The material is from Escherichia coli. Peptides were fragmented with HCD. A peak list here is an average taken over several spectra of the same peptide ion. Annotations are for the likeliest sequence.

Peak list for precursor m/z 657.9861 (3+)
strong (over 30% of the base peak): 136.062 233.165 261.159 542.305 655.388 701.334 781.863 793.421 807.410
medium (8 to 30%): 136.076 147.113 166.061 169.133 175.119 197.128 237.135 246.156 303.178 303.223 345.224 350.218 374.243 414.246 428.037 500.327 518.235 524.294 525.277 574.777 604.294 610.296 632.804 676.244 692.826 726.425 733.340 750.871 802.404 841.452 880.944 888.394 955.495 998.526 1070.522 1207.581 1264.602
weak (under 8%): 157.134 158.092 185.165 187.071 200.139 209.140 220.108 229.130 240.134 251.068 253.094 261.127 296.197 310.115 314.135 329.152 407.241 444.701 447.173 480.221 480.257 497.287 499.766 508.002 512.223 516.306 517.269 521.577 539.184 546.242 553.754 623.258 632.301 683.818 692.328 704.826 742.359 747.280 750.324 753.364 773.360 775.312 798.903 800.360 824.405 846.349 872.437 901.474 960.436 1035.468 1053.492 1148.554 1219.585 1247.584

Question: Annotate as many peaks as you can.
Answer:
175.119 y(1)
246.156 y(2)
345.224 y(3)
512.223 y(4)
753.364 y(6)
824.405 y(7)
750.324 y(13)++
261.159 b(2)
374.243 b(3)
517.269 b(9)++
1148.554 b(10)
574.777 b(10)++
1219.585 b(11)
610.296 b(11)++
158.092 y(1)-NH3
229.130 y(2)-NH3
414.246 y(4)-H3PO4
542.305 y(5)-H3PO4
623.258 y(5)-NH3
655.388 y(6)-H3PO4
726.425 y(7)-H3PO4
841.452 y(8)-H3PO4
955.495 y(9)-H3PO4
1035.468 y(9)-H2O
518.235 y(9)-H2O++
1070.522 y(10)-H3PO4
1207.581 y(11)-H3PO4
604.294 y(11)-H3PO4++
1264.602 y(12)-H3PO4
632.804 y(12)-H3PO4++
701.334 y(13)-H3PO4++
750.871 y(14)-H3PO4++
807.410 y(15)-H3PO4++
880.944 y(16)-H3PO4++
901.474 b(8)-H2O
233.165 a(2)
187.071 internal-DA
209.140 internal-VH-CO
237.135 internal-VH
253.094 internal-HD
310.115 internal-GHD
350.218 internal-IVH
407.241 internal-IVHG
447.173 internal-HGHD
497.287 internal-FIVH

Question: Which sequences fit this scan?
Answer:
1. IFIVHGHDNDALQS(ph)VAR - high, 99%

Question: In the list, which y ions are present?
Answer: y1, y2, y3, y4, y6, y7 and y13.

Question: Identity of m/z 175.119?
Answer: m/z 175.119: y(1), the last residue (R), charge 1+.